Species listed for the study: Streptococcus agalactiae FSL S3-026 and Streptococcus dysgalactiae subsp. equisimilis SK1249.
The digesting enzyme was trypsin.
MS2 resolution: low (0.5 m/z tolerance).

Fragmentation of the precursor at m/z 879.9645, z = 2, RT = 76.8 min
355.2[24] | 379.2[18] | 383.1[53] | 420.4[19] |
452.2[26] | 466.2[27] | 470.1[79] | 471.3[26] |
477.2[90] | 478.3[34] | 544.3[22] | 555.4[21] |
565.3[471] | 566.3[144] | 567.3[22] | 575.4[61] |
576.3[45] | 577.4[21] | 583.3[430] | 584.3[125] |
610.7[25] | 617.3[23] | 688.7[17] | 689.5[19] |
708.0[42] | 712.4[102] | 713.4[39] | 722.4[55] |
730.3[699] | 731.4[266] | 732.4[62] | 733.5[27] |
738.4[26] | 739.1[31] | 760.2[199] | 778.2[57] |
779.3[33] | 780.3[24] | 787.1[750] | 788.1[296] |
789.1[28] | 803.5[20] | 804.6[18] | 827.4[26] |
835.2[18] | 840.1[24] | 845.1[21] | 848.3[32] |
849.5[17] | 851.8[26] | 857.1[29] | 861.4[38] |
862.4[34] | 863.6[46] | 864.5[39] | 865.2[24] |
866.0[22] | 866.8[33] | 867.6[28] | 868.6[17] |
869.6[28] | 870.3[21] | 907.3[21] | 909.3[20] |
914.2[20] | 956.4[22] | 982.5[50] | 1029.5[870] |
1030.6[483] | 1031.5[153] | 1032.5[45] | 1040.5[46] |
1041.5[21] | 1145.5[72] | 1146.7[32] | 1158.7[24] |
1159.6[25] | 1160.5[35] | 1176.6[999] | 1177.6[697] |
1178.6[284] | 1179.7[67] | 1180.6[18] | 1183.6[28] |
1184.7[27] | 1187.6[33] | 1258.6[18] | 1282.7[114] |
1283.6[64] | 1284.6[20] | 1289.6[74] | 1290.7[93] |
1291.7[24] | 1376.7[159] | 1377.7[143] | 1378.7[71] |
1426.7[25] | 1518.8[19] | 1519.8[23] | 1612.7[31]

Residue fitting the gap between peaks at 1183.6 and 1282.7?
The gap comes to 99.1. The residue that fits is valine (V), residue mass 99.1.

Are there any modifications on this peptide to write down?
No modifications to list.

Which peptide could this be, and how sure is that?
{"ADPVSIFPENLVGSWK": "fairly confident, 90%"}

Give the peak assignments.
y10 at 1176.6 | y9 at 1029.5 | y14²⁺ at 787.1 | b7 at 730.3 | y10 13C at 1177.6 | y9 13C at 1030.6 | b6-H2O at 565.3 | b6 at 583.3 | b7 13C at 731.4 | y12 at 1376.7 | b6-H2O 13C at 566.3 | y12 13C at 1377.7 | b6 13C at 584.3 | b12 at 1282.7 | b7-H2O at 712.4 | y4 at 477.2 | b5 at 470.1 | y11 at 1289.6 | b12 13C at 1283.6 | b4 at 383.1 | b7-H2O 13C at 713.4 | y4 13C at 478.3 | b15 at 1612.7 | b11 at 1183.6 | b5-H2O at 452.2 | b8 at 827.4 | b5 13C at 471.3 | y13²⁺ at 738.4 | b14 at 1426.7 | y10-NH3 at 1159.6 | a4 at 355.2 | b9 at 956.4 | y7 at 803.5